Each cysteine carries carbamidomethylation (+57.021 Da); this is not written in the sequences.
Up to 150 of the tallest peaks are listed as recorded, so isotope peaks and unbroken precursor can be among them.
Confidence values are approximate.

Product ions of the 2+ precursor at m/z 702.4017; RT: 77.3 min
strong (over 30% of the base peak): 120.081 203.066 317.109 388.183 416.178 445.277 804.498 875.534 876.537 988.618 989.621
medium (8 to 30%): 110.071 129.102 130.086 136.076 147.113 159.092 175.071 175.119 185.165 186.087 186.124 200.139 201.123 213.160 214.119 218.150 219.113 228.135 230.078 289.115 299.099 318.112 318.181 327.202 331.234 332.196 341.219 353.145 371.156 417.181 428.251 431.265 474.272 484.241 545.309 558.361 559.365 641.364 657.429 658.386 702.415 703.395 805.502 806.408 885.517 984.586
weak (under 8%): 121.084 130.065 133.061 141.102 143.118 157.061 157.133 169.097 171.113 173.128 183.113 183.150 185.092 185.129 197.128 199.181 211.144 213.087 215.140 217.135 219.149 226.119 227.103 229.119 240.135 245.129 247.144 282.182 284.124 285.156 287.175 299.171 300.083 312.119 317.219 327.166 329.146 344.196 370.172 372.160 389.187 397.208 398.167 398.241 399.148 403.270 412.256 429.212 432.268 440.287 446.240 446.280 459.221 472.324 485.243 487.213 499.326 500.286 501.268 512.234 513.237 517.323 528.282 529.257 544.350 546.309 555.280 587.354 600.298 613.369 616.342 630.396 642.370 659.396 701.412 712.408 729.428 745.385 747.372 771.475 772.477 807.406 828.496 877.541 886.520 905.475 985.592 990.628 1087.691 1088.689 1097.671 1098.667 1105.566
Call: SDNVIAFVLNIAK
Confidence in the match: secure
Elemental formula: C64H106N16O19
Monoisotopic mass: 1402.7820 Da
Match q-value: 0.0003
Stretches of unproven order: S1-D2
Fragment assignments: {"120.081": "imm(F)", "121.084": "imm(F)+i", "129.102": "y1-H2O", "130.086": "y1-NH3", "147.113": "y1", "157.133": "internal IA-CO", "175.071": "a2", "185.129": "internal IA", "185.165": "internal VI-CO", "186.124": "internal NV-CO", "200.139": "y2-H2O", "201.123": "y2-NH3", "203.066": "b2", "213.160": "internal VI", "214.119": "internal NV", "218.150": "y2", "219.113": "internal AF", "219.149": "internal FV-CO", "228.135": "internal LN", "230.078": "internal DN", "247.144": "internal FV", "289.115": "a3", "299.099": "b3-H2O", "299.171": "internal NIA", "300.083": "b3-NH3", "317.109": "b3", "318.112": "b3+i", "318.181": "internal AFV", "327.202": "internal NVI", "329.146": "internal DNV", "331.234": "y3", "332.196": "internal IAF", "341.219": "internal LNI", "388.183": "a4", "389.187": "a4+i", "398.167": "b4-H2O", "398.241": "internal NVIA", "399.148": "b4-NH3", "412.256": "internal LNIA", "416.178": "b4", "417.181": "b4+i", "428.251": "y4-NH3", "431.265": "internal VIAF", "432.268": "internal VIAF+i", "440.287": "internal VLNI", "445.277": "y4", "446.280": "y4+i", "474.272": "internal FVLN", "501.268": "a5", "512.234": "b5-NH3", "513.237": "b5-NH3+i", "529.257": "b5", "544.350": "y10(2+)", "558.361": "y5", "559.365": "y5+i", "600.298": "b6", "657.429": "y6", "747.372": "b7", "804.498": "y7", "805.502": "y7+i", "875.534": "y8", "876.537": "y8+i", "877.541": "y8+2i", "988.618": "y9", "989.621": "y9+i", "990.628": "y9+2i", "1087.691": "y10", "1088.689": "y10+i"}

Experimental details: The protein sample was treated with trypsin for digestion. Spectra from Orbitrap Exploris 480, fragmentation method HCD.